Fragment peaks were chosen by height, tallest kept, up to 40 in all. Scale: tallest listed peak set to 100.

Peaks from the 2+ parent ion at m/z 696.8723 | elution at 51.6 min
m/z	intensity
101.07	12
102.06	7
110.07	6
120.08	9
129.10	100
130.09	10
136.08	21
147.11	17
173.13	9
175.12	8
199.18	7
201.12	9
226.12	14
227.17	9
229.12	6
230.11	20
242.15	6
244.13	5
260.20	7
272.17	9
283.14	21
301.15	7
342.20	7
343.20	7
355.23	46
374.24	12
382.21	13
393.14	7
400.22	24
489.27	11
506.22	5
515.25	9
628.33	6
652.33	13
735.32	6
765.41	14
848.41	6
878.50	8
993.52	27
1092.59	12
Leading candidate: GDKVDILYN(+0.98)NIK
Certainty: 95%
Runners-up: none in contention
Modified residues: deamidation on N9; Formula: C62H101N15O21; Theoretical neutral mass: 1391.7296 Da; Mass error: +0.3 ppm; Share of listed intensity explained: 72%; Taxon: Drosophila melanogaster; Neutral mass: 1391.730 Da; Residues whose order the peaks leave open: G1-K3
Fragment assignments: 129.10 y1-H2O, 130.09 y1-NH3, 136.08 Imm-Y, 147.11 y1, 199.18 int. IL-CO, 201.12 int. DI-CO, 227.17 int. IL, 229.12 int. DI, 244.13 int. DK, 260.20 y2, 283.14 b3-H2O, 301.15 b3, 342.20 int. DIL, 343.20 int. DKV, 374.24 y3, 382.21 b4-H2O, 393.14 int. YN(+0.98)N, 400.22 b4, 489.27 y4, 506.22 int. LYN(+0.98)N, 515.25 b5, 628.33 b6, 652.33 y5, 765.41 y6, 878.50 y7, 993.52 y8, 1092.59 y9

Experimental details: Organism: Drosophila melanogaster. Digestion: trypsin. MS instrument: Q Exactive | fragmentation: HCD.